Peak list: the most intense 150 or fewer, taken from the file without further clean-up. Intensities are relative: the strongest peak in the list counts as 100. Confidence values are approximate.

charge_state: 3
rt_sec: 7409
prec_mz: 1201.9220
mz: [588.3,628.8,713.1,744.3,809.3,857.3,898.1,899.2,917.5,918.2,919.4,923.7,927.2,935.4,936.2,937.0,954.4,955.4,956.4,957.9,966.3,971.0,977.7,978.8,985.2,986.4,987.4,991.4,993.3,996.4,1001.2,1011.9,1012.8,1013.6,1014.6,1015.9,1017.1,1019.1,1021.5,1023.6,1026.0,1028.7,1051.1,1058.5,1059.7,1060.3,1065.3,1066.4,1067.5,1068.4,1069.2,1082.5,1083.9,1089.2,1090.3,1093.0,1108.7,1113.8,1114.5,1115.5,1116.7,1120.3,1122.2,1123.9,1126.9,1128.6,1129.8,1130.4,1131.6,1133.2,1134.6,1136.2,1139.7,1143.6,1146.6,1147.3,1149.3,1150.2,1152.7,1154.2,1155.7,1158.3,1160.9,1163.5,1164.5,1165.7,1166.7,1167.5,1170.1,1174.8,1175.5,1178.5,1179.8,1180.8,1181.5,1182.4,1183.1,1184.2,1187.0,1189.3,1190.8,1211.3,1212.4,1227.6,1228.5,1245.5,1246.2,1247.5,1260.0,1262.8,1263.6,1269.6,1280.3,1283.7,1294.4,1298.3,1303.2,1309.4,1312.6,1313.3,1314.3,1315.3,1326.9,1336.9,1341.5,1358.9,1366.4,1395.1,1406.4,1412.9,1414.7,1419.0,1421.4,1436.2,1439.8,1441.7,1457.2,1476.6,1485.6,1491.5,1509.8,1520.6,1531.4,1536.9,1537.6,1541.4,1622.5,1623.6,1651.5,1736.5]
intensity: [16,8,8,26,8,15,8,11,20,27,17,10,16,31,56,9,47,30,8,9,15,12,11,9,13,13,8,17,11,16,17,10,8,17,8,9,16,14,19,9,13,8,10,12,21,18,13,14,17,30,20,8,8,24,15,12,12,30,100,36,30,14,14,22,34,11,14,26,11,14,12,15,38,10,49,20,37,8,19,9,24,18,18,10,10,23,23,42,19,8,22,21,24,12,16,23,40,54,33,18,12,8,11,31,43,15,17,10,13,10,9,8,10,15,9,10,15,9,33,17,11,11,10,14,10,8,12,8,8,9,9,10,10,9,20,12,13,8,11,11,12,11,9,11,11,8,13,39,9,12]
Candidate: YLC(+57.02)DMPANVM(+15.99)TPAGLAQEALDVLC(+57.02)PLGVQVSVR (confidence 0.65); alternatively YLC(+57.02)DM(+15.99)PANVMTPAGLAQEALDVLC(+57.02)PLGVQVSVR (confidence 0.20)
The doubt is over which residue is modified.
Neutral mass: 3602.744 Da
Annotation (best match):
1114.5 y10
1146.6 y22(2+)
954.4 y9
1139.7 b21(2+)
1115.5 y10 13C
1227.6 y11
955.4 y9 13C
744.3 y7
588.3 y5
1245.5 b23(2+)
1441.7 y13
1294.4 b11-H2O
1412.9 y27(2+)
1211.3 b10

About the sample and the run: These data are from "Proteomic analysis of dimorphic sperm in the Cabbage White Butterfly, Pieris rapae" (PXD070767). organism=Pieris rapae rapae. Sample details: health: wild-caught adult male. The proteins were cleaved with trypsin. For these measurements the instrument was Orbitrap Fusion Lumos and fragmentation was done by CID. Fragment m/z values are accurate only to about 0.5.